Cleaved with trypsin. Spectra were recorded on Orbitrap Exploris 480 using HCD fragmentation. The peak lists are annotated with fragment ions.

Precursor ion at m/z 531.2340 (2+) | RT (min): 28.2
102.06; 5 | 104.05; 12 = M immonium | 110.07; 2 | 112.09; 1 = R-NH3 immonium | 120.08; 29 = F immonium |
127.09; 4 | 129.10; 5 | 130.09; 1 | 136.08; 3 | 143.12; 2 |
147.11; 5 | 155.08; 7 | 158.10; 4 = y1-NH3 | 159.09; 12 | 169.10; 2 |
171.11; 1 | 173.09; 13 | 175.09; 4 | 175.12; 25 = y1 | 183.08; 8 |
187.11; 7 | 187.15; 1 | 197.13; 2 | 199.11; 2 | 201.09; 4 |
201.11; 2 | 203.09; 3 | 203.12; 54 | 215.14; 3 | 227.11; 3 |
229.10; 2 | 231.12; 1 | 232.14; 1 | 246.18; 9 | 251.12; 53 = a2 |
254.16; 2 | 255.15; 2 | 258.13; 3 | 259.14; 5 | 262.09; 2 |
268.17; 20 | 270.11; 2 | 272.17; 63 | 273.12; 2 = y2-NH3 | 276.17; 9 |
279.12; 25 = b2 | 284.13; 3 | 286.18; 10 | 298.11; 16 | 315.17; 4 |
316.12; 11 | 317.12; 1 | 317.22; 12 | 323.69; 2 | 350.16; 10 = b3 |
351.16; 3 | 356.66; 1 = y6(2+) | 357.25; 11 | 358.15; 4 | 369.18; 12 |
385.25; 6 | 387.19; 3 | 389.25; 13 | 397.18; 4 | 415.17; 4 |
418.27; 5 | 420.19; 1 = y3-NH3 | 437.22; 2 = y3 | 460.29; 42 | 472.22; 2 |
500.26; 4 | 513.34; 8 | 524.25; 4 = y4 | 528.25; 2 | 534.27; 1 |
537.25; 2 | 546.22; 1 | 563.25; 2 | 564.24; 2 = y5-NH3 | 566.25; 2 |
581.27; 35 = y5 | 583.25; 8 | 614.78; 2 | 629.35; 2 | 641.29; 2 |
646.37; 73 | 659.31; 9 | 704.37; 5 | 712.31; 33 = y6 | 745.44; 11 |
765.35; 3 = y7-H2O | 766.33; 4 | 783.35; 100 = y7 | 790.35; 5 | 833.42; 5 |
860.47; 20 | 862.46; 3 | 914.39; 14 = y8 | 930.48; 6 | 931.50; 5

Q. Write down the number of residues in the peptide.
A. The peptide has 9 residues.

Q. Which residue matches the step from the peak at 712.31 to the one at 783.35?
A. The separation is 71.04, consistent with alanine (A) at residue mass 71.04.

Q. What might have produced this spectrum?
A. FMAMGSFDR
Certainty: firm, 99%
Likely co-fragmented peptide: MPEGIFDPR, 2+, precursor 531.26. Ions: b2 229.10, y2 272.17, b3 358.15, b5 528.25, y4 534.27, y6 704.37, b7 790.35, y7 833.42, y8 930.48